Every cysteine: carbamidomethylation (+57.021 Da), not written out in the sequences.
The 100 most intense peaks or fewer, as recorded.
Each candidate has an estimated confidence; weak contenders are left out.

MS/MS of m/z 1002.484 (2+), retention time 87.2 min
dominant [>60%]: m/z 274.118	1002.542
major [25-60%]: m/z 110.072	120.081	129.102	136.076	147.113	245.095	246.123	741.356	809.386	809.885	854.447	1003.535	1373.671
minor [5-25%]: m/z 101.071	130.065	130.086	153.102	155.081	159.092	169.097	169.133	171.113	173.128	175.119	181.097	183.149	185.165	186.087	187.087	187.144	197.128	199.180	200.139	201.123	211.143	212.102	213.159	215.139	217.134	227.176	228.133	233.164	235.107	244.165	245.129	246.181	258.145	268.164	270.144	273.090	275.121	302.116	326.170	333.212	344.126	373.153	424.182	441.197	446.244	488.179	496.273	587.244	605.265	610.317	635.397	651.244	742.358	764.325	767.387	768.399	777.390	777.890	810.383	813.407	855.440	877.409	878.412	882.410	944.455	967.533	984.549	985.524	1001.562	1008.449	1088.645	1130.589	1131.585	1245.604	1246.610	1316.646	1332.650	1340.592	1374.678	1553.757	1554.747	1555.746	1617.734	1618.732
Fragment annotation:
147.113  y1+ +K
246.181  y2+ +V
333.212  y3+ +S
496.273  y4+ +Y
610.317  y5+ +N
741.356  y6+ +M
854.447  y7+ +I
967.533  y8+ +I
1130.589  y9+ +Y
1245.604  y10+ +D
1316.646  y11+ +A
1373.671  y12+ +G
809.386  y14++ +PM[Oxidation]
274.118  b2+ +SW
129.102  y1-H2O+
130.086  y1-NH3+
1553.757  y14-CH4SO+
777.390  y14-CH4SO++
246.123  a2+
302.116  int(PM[Oxidation]G)
373.153  int(PM[Oxidation]GA)
488.179  int(PM[Oxidation]GAD)
651.244  int(PM[Oxidation]GADY)
136.076  Imm-Y
159.092  Imm-W
275.121  b2+ iso1
742.358  y6+ iso1
777.890  y14-CH4SO++ iso1
809.885  y14++ iso1
810.383  y14++ iso2
1131.585  y9+ iso1
1246.610  y10+ iso1
1374.678  y12+ iso1
Top candidate: SWLPM[Oxidation]GADYIIMNYSVK
Match confidence: 99%
PTMs: oxidation on M5
Molecular formula: C92H138N20O26S2
Monoisotopic mass: 2002.9533 Da
Protein's organism: Homo sapiens
Observed mass: 2002.953 Da

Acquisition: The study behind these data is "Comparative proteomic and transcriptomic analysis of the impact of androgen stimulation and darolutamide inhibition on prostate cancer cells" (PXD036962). Origin (species): Homo sapiens. Conditions of this sample: strain: VCaP; material: prostate cancer cell line. The sample was digested using trypsin. MS2 spectra: HCD, acquired on Q Exactive Plus.